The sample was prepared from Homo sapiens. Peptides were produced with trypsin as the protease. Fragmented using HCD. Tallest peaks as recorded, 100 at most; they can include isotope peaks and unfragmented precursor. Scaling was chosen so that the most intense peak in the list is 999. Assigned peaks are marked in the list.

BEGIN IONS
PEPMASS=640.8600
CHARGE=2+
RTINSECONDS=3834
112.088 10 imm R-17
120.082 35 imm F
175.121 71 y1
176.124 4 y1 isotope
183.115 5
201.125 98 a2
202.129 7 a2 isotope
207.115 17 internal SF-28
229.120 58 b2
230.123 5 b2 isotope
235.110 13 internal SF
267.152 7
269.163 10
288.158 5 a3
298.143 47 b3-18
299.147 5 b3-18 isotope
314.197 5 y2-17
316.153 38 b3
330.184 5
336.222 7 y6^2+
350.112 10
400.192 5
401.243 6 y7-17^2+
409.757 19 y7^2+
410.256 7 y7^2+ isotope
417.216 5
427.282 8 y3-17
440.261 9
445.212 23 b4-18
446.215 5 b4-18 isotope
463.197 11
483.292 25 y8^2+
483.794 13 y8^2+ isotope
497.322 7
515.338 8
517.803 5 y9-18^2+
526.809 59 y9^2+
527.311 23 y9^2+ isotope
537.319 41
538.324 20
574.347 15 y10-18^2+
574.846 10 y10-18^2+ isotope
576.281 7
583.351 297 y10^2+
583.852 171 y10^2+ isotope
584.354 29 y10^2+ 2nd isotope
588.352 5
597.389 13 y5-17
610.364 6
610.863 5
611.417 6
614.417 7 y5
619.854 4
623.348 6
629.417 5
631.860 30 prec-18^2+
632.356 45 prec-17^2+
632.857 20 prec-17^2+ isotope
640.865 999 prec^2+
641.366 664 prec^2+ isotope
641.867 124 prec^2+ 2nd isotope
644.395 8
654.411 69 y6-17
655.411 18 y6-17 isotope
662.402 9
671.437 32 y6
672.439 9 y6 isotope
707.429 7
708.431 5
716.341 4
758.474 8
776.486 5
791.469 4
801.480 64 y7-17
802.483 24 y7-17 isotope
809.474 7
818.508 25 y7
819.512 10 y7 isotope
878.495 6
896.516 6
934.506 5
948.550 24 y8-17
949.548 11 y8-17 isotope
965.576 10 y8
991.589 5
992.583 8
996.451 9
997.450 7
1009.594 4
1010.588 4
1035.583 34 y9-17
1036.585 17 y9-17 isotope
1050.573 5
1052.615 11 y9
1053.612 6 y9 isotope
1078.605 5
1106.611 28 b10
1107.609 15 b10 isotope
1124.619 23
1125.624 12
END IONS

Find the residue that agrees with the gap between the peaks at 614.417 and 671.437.
The interval measures 57.020 and matches glycine (G), residue mass 57.021.

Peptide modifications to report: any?
None.

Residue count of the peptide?
The peptide has 11 residues.

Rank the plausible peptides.
DLSFFGGLLRR
Confidence in the match: 90%

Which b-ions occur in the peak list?
b2, b3 and b10.

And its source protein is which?
Prolyl 3-hydroxylase 1 (P3H1, Q32P28), residues 106 to 116.

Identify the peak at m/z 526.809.
The ion y9^2+ accounts for m/z 526.809: the last 9 residues (SFFGGLLRR), charge 2+.

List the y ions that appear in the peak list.
y1, y5, y6, y7, y8, y9 and y10.